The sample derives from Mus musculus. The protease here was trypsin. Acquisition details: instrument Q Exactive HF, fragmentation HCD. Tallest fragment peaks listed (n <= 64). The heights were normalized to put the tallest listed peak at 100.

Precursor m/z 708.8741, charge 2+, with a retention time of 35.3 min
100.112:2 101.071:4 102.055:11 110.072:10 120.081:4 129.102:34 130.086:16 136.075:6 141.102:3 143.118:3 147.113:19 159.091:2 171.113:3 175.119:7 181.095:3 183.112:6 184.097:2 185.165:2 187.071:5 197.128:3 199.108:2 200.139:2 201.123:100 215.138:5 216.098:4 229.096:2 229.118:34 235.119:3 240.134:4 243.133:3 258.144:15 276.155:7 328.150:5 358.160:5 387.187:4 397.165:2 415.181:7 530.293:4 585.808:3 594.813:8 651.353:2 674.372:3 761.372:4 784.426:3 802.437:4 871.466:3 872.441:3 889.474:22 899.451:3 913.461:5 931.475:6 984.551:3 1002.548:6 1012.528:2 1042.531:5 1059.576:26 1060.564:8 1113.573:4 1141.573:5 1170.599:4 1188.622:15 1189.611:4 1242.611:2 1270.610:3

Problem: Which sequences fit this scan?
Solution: DLEGLSQRLEEK
Certainty: 90%
Alternatives: -

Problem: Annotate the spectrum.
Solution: [(101.071, "immonium Q"), (102.055, "immonium E"), (129.102, "y1-H2O"), (130.086, "y1-NH3"), (143.118, "int. GL-CO"), (147.113, "y1"), (171.113, "int. GL"), (187.071, "int. EG"), (201.123, "a2"), (215.138, "int. LE-CO"), (216.098, "int. SQ"), (229.118, "b2"), (243.133, "int. LE"), (258.144, "y2-H2O"), (276.155, "y2"), (358.160, "b3"), (387.187, "y3-H2O"), (397.165, "b4-H2O"), (415.181, "b4"), (530.293, "y9++"), (585.808, "y10-H2O++"), (594.813, "y10++"), (651.353, "y11++"), (674.372, "y5"), (784.426, "y6-H2O"), (802.437, "y6"), (871.466, "y7-H2O"), (872.441, "y7-NH3"), (889.474, "y7"), (899.451, "b8"), (984.551, "y8-H2O"), (1002.548, "y8"), (1012.528, "b9"), (1059.576, "y9"), (1141.573, "b10"), (1170.599, "y10-H2O"), (1188.622, "y10"), (1270.610, "b11")]

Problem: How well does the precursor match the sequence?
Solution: The m/z should be 708.8701 in theory, so the error is +5.7 ppm.

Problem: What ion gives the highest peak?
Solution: Peak at m/z 201.123, assigned a2: the first 2 residues (DL), charge 1+, minus CO.

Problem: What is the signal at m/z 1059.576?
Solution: The peak at m/z 1059.576 comes from y9, that is, the last 9 residues (GLSQRLEEK), charge 1+.